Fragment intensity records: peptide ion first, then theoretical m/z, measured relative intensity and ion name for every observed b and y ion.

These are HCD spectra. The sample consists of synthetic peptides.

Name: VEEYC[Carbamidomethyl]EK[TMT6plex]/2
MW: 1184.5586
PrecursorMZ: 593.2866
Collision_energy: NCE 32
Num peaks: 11
229.1183 829 b2
358.1609 420 b3
376.2757 549 y1
414.7098 120 y4^2
479.2311 20 y5^2
505.3183 729 y2
521.2242 40 b4
665.3490 999 y3
828.4123 529 y4
957.4549 360 y5
1086.4974 30 y6

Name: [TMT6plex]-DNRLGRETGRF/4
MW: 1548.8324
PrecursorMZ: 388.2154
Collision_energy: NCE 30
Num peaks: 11
166.0863 10 y1
308.1742 30 b3^2
314.5208 20 b6^3
345.1971 490 b1
379.2088 30 y3
383.2037 40 y6^2
393.2270 10 b5^2
402.5548 999 y10^3
411.7145 50 y7^2
468.2565 50 y8^2
480.2565 20 y4

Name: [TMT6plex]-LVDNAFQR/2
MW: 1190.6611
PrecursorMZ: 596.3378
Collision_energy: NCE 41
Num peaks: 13
175.1190 809 y1
303.1775 110 y2
343.2543 549 b1
442.3227 250 b2
450.2459 80 y3
521.2831 100 y4
557.3496 759 b3
635.3260 999 y5
671.3926 849 b4
742.4297 589 b5
750.3529 130 y6
849.4213 220 y7
889.4981 120 b6

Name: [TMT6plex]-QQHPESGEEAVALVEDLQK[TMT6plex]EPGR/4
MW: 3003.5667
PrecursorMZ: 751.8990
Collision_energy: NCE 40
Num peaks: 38
175.1190 110 y1
312.1768 270 b3^2
329.1932 420 y3
358.2288 320 b1
360.7032 50 b4^2
408.2505 30 y5^2
425.2245 250 b5^2
458.2358 50 y4
468.7405 90 b6^2
472.2798 30 y6^2
486.2874 819 b2
497.2512 90 b7^2
528.8218 300 y7^2
561.7725 290 b8^2
586.3353 120 y8^2
623.3463 999 b3
626.2938 400 b9^2
650.8566 90 y9^2
661.8124 410 b10^2
700.3907 160 y10^2
711.3466 80 b11^2
746.8651 70 b12^2
756.9328 210 y11^2
792.4514 340 y12^2
815.4937 80 y5
841.9855 150 y13^2
849.4417 60 b5
877.5042 130 y14^2
942.0254 90 y15^2
943.5522 70 y6
1006.5467 50 y16^2
1035.0575 70 y17^2
1056.6364 140 y7
1078.5735 120 y18^2
1300.7058 150 y9
1399.7743 120 y10
1512.8583 70 y11
1583.8954 60 y12